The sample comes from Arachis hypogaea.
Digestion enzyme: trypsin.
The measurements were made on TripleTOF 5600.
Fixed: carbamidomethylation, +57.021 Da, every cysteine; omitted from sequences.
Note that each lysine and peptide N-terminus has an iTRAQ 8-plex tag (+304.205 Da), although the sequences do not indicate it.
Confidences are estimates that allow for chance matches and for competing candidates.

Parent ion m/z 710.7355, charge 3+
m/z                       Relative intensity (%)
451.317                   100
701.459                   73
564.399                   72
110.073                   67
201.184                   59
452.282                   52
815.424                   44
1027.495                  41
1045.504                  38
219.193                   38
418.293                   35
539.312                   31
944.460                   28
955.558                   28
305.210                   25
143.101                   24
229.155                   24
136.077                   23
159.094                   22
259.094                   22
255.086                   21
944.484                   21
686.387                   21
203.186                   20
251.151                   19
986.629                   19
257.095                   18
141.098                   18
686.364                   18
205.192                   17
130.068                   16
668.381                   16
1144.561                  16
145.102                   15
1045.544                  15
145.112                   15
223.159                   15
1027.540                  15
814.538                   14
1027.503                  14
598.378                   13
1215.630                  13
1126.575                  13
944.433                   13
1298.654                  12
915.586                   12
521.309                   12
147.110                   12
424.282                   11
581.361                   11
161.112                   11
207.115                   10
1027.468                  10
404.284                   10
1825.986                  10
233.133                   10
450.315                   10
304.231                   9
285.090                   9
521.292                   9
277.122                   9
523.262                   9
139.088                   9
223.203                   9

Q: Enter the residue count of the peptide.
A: It contains 13 residues.

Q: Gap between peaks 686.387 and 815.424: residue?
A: With a residue mass of 129.043, glutamate (E) matches the gap of 129.037.

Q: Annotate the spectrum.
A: 451.317 is y_1 +K, 564.399 is y_2 +L, 701.459 is y_3 +H, 814.538 is y_4 +L, 915.586 is y_5 +T, 986.629 is y_6 +A, 452.282 is b_1 +F, 539.312 is b_2 +S, 686.387 is b_3 +F, 815.424 is b_4 +E, 944.460 is b_5 +E, 1045.504 is b_6 +T, 1144.561 is b_7 +V, 1215.630 is b_8 +A, 521.309 is b_2-H2O, 668.381 is b_3-H2O, 1027.503 is b_6-H2O, 1126.575 is b_7-H2O, 1298.654 is b_9-H2O, 424.282 is a_1, 251.151 is LH internal, 259.094 is EE internal, 110.073 is immonium H, 305.210 is whole tag

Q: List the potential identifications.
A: FSFEETVATLHLK (99%)